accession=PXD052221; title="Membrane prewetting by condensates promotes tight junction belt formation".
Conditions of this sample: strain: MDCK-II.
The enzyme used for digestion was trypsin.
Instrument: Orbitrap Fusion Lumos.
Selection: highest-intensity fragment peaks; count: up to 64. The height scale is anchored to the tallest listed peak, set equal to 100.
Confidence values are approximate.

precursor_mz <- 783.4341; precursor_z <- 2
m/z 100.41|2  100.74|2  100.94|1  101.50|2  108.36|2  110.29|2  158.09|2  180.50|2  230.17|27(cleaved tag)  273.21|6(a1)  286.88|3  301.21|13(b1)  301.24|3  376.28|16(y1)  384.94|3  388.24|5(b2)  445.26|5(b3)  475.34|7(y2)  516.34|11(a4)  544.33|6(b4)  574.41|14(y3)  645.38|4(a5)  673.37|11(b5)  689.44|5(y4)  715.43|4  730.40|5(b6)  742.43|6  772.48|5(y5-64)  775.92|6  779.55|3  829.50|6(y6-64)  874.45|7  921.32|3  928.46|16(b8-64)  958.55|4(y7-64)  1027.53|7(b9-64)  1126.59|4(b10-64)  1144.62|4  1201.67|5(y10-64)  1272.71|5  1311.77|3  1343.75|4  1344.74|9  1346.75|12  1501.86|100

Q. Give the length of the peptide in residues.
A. Residue count: 11.

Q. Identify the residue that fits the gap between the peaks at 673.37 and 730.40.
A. The residue matching the gap of 57.03 is glycine (G), residue mass 57.02.

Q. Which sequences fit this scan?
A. [TMT6plex]-ASGVEGM[Oxidation]DVVK[TMT6plex] 0.99

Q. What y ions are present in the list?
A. y1, y2, y3 and y4.

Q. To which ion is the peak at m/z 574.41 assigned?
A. The peak at m/z 574.41 comes from y3, that is, the last 3 residues (VVK), charge 1+.